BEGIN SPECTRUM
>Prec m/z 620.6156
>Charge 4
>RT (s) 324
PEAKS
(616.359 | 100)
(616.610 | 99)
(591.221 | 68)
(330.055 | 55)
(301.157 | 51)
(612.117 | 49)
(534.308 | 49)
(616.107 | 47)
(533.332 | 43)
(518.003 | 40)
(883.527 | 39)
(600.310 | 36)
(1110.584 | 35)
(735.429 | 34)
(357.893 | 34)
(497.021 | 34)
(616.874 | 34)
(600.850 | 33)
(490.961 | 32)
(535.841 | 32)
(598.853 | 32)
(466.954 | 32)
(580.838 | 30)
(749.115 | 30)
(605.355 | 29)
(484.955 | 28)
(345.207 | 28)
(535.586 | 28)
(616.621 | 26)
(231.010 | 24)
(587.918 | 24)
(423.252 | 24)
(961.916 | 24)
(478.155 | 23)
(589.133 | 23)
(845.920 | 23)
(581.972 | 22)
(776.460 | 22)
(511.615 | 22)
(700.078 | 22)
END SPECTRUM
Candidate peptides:
#1 PKRKVSADGAAKAEPKRRSARLS	strong, 90%
PTMs: none; Theoretical neutral mass: 2478.4255 Da; Error: +3.1 ppm; Share of listed intensity explained: 31%; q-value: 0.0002
Matched peaks: 345.207 (y6^2); 423.252 (y7^2); 466.954 (y12^3); 535.841 (y9^2); 605.355 (b12^2); 616.107 (precursor-18^4); 616.359 (precursor-17^4); 616.610 (precursor-17^4+i); 700.078 (y20^3); 735.429 (y13^2)

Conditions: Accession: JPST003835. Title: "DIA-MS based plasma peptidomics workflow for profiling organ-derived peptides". Organism of origin: Mus musculus. No protease was added before measurement. Which instrument? timsTOF HT.